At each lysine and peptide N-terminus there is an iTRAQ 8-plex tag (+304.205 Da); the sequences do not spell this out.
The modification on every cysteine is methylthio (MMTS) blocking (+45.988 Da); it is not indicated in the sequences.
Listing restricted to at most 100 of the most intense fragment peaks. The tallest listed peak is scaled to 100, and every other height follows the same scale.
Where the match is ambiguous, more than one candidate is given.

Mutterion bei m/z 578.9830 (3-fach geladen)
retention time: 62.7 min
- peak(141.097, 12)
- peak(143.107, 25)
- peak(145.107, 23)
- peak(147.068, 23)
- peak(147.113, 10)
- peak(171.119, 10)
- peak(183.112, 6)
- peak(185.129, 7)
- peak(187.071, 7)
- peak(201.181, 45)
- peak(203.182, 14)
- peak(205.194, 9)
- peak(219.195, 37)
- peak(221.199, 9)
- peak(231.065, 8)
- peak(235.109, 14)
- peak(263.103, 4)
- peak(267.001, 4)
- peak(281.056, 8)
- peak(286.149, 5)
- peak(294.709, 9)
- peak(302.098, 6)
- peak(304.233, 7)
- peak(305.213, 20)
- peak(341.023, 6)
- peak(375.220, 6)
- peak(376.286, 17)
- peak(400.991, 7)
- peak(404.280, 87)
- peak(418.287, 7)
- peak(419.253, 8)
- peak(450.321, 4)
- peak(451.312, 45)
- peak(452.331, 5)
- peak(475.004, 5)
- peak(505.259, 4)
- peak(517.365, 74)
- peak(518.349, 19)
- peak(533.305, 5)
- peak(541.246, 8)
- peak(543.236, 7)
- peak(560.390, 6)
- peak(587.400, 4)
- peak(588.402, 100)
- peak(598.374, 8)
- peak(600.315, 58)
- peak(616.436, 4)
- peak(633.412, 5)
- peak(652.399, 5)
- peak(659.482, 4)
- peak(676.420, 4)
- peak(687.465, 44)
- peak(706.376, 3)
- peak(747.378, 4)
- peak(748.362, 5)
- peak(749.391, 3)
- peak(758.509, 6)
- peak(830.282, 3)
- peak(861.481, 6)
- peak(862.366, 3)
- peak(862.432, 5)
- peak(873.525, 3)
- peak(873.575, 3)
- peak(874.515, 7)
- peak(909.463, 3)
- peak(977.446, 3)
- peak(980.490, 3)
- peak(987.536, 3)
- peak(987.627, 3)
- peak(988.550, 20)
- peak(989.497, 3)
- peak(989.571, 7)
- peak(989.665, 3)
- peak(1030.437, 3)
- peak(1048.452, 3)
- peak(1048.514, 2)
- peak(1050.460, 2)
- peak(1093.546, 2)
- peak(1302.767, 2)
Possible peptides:
  VIAVADDFCK	99%
Modified residues: only the fixed ones; Elemental formula: C63[13C]14H127N17[15N]2O21S2; Error: -2.0 ppm; Intensity explained: 52%; Bonds covered: 9 of 9; Taxon: Homo sapiens; Precursor neutral mass: 1733.927 Da
Annotation: 185.129 is internal IA | 187.071 is internal AD | 235.109 is internal DF-CO | 263.103 is internal DF | 302.098 is internal ADD | 305.213 is whole tag | 376.286 is a1 | 404.280 is b1 | 451.312 is y1 | 517.365 is b2 | 588.402 is b3 | 600.315 is y2 | 687.465 is b4 | 747.378 is y3 | 758.509 is b5 | 873.525 is b6 | 977.446 is y5 | 988.550 is b7

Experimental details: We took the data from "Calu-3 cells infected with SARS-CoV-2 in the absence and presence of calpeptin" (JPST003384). The sample analysed here came from Homo sapiens. Proteins were proteolysed with trypsin. The peptides were measured on TripleTOF 5600.